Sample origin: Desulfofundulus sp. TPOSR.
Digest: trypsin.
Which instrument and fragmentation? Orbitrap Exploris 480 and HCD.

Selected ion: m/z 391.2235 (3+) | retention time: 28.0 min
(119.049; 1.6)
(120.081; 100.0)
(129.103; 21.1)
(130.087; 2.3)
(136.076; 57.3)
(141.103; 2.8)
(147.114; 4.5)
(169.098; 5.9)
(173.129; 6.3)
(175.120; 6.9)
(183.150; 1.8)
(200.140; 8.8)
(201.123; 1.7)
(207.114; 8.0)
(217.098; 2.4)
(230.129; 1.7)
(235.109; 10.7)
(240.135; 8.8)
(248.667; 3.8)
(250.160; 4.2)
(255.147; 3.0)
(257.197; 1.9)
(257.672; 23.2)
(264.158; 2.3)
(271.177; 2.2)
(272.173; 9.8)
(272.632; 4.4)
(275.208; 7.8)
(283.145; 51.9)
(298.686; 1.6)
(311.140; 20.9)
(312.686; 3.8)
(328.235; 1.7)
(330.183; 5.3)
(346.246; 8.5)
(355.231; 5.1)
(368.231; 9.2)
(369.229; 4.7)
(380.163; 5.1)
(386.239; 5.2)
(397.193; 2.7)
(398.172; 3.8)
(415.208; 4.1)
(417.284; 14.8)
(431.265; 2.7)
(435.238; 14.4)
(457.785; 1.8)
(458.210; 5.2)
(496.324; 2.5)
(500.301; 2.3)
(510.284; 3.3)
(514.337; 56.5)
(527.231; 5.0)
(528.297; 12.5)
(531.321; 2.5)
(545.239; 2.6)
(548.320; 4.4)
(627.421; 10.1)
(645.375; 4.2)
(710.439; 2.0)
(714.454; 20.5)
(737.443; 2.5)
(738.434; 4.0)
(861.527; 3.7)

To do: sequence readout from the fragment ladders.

Taking the precursor at m/z 391.2235 with its charge of 3+, we get a neutral mass of 1170.649 Da.

Series: y; read from: C-terminus; start: water plus a proton (19.018):
y1 147.114: +128.096 = K
y2 275.208: +128.094 = K
y3 346.246: +71.038 = A
y4 417.284: +71.038 = A
y5 514.337: +97.053 = P
y6 627.421: +113.084 = L/I
y7 714.454: +87.033 = S
y8 861.527: +147.073 = F
From the end of the y ladder to the whole peptide (MH+): 310.13 = a gap that may be F + Y (this step gives no order)

b ions read from the N-terminal end; the starting point is a proton (1.007):
b2 311.140: +310.133 = a gap that may be F + Y (this step gives no order)
b3 458.210: +147.070 = F
b4 545.239: +87.029 = S

Reading, N- to C-terminus: (310.133 Da)FSLPAAKK (unresolved stretches are given as masses). Any L could be I.

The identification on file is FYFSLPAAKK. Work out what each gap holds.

FY weighs 310.132, for the gap of 310.133.
Peptide mass: 1170.644 Da (calculated).

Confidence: 99%
Matched peaks:
- F immonium, 120.08
- Y immonium, 136.08
- y5, 514.34
- a2, 283.15
- y5^2+, 257.67
- y1-H2O, 129.10
- b2, 311.14
- y7, 714.45
- y4, 417.28
- internal FS, 235.11
- y6, 627.42
- internal PAAK, 368.23
- internal AK, 200.14
- internal PAA, 240.14
- y3, 346.25
- internal FS-CO, 207.11
- y2, 275.21
- internal SL-CO, 173.13
- internal PA, 169.10
- b3, 458.21
- internal YFS-H2O, 380.16
- b4-H2O, 527.23
- y1, 147.11
- internal YFS, 398.17
- y8, 861.53
- internal PA-CO, 141.10
- y8^2+, 431.27
- b4, 545.24
- internal FS-H2O, 217.10
- y1-NH3, 130.09
- internal AAK, 271.18
- y2-H2O, 257.20
- internal SL, 201.12
- y3-H2O, 328.24